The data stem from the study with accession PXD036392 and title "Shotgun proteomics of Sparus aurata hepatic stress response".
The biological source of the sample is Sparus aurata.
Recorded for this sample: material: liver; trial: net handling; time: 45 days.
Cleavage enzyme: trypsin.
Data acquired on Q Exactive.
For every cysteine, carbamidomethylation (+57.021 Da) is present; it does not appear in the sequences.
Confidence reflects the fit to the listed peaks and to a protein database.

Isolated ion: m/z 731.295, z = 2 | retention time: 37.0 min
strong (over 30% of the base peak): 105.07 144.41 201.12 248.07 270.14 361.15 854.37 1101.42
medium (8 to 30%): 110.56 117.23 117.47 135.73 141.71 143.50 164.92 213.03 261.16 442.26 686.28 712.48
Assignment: SCLSCPASYCEK [fairly high, 90%]
PTMs: only the fixed ones | Intensity explained: 47% | Bond coverage: 4 of 11
Annotation:
mz,ion
686.28,y5+
854.37,y7+
1101.42,y9+
248.07,b2+
361.15,b3+
201.12,LS internal